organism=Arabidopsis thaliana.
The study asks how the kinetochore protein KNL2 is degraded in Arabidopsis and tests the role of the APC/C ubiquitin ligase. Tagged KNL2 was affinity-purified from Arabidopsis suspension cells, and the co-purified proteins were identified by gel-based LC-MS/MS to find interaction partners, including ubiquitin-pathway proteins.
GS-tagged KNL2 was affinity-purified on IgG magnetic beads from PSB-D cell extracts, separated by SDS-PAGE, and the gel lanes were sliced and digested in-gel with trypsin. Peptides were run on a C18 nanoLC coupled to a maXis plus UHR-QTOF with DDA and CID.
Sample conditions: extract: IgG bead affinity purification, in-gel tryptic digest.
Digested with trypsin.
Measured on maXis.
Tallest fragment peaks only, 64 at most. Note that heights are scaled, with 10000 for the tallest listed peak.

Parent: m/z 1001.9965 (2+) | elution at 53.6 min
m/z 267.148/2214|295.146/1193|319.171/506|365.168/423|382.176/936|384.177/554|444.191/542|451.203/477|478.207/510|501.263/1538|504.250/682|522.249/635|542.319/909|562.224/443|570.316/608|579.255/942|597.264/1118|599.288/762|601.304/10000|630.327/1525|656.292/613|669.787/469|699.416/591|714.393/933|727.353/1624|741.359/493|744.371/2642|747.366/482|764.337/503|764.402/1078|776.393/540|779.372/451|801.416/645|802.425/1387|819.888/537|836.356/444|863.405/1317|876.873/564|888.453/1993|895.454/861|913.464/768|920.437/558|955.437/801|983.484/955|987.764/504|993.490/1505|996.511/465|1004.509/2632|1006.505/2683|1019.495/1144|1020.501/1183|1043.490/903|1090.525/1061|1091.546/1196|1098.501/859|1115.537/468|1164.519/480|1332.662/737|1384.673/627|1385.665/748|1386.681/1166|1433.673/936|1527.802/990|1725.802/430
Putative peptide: VLEDITNQAMSSLPGGASGR 90%
Modifications: none | Molecular formula: C82H139N25O31S | Mass error: -0.3 ppm | Measured neutral mass: 2001.978 Da | Order taken from the database: V1-I5, T6-Q8, G15-A17, S18-R20
Interpreted peaks:
y3 319.171
y6 504.250
a5 542.319
b5 570.316
y7 601.304
y8 714.393
y9 801.416
y10 888.453
b8-H2O 895.454
b8 913.464
parent-NH3(2+) 993.490
y11 1019.495
y11+i 1020.501
y12 1090.525
b10-NH3 1098.501
b10 1115.537
b13-H2O 1384.673
b13-NH3 1385.665
y15 1433.673